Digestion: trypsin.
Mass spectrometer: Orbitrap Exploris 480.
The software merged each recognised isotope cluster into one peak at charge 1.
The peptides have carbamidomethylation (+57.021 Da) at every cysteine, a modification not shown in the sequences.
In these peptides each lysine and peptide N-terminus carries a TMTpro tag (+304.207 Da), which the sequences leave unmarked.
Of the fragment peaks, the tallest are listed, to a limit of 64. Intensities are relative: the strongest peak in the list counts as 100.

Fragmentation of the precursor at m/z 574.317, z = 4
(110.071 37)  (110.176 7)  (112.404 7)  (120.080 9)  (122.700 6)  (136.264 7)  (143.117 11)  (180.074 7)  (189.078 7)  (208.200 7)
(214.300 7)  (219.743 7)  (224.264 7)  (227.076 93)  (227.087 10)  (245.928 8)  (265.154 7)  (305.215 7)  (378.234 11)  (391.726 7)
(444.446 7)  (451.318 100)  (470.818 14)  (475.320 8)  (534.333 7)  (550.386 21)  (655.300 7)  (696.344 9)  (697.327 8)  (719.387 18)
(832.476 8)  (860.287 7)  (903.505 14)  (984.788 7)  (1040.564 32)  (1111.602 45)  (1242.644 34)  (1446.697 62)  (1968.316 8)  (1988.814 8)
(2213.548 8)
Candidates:
1. LDADIAHAMM[Oxidation]GLNAVK - good, 90%
2. LDADIAHAM[Oxidation]MGLNAVK - speculative, 5%
The fragments leave the site open.
Matched intensity: 54%; Bonds covered: 9 of 15; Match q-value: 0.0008; Measured neutral mass: 2293.239 Da; Residues whose order the peaks leave open: L1-D4, M10-G11, L12-A14
What each peak is, assuming the first: y1 451.318 | y2 550.386 | b4 719.387 | b5 832.476 | b6 903.505 | b7 1040.564 | b8 1111.602 | b9 1242.644 | b11 1446.697 | imm. H 110.071 | tag ion 305.215